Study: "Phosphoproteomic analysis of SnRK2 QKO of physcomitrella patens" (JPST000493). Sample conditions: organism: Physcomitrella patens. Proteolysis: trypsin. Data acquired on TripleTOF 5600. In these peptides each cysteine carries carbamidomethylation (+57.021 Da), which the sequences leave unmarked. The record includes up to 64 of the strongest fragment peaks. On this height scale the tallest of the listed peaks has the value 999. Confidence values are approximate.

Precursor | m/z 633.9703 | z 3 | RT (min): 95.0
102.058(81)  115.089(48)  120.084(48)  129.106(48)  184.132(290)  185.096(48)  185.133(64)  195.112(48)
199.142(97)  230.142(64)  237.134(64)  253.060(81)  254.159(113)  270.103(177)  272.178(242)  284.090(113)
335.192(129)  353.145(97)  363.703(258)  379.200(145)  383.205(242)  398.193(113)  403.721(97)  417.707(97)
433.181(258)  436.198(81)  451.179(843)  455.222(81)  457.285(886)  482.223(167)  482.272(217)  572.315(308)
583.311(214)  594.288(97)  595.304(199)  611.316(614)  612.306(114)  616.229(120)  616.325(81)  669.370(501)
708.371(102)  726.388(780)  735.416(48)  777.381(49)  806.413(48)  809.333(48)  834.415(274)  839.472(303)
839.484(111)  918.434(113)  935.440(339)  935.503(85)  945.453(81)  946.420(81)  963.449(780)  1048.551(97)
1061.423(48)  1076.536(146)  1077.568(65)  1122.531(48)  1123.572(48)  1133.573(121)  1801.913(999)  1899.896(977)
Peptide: RPEVEPS[+79.9663]GELGPDGKPR (high, 99%)
Modified residues: phosphorylation on S7
Precursor error: +0.2 ppm
Measured neutral mass: 1898.889 Da
Fragment annotation: b2-NH3 at 237.134; b2 at 254.159; y6++ at 335.192; y7++ at 363.703; b3 at 383.205; b8-H3PO4++ at 417.707; y4 at 457.285; b9-H3PO4++ at 482.223; b4 at 482.272; y5 at 572.315; b5-NH3 at 594.288; b5 at 611.316; y6 at 669.370; b6 at 708.371; y7 at 726.388; b7-H3PO4 at 777.381; b8-H3PO4 at 834.415; y8 at 839.472; b9-H3PO4 at 963.449; b9 at 1061.423; b10-H3PO4 at 1076.536; b11-H3PO4 at 1133.573; precursor at 1899.896